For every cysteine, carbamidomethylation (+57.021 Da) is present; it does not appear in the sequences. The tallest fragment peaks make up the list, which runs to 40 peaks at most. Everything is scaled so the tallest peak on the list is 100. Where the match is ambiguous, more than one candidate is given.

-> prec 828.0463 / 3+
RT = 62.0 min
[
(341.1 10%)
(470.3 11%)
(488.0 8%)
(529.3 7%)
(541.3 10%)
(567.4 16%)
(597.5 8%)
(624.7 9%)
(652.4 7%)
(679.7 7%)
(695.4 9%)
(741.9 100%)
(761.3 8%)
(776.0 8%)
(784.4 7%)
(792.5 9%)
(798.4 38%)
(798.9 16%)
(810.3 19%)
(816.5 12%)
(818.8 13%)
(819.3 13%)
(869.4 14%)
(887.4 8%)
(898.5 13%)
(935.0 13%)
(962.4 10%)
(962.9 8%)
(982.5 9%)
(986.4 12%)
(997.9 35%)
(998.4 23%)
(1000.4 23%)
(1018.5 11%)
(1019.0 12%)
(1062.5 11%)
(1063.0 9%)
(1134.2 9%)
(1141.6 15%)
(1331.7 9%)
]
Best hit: EASAEAQEALPHDFPGHQGATYR [99%]
Modifications: none
Calculated monoisotopic mass: 2481.1309 Da
Share of listed intensity explained: 66%
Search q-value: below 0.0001
Protein's organism: Prymnesium parvum
Observed mass: 2481.117 Da
Order not fixed by the main ion series: E1-A2, S3-A4, P11-H12, D13-F14, P15-H17, G19-R23
Marked peaks:
567.4,y5
695.4,y6 +Q
986.4,y9 +PGH
624.7,y11^2+ +DF
741.9,y13^2+ +PH
798.4,y14^2+ +L
898.5,y16^2+ +EA
962.4,y17^2+ +Q
997.9,y18^2+ +A
1062.5,y19^2+ +E
1141.6,y21^2+ +SA
761.3,y21^3+
488.0,b5
816.5,b8 +AQE
887.4,b9 +A
1000.4,b10 +L
341.1,b4-H2O
470.3,b5-H2O
541.3,b6-H2O
869.4,b9-H2O
982.5,b10-H2O
1331.7,b13-H2O

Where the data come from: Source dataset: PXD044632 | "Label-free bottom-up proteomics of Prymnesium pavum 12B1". The origin of the sample is Prymnesium parvum. Sample conditions: strain: 12B1; material: lyophilized cell pellet; extract: tryptic peptides (urea/SDS lysate). Protease for the digest: trypsin. Instrument and fragmentation method: Orbitrap Fusion, CID. MS2 resolution: low (0.5 m/z tolerance).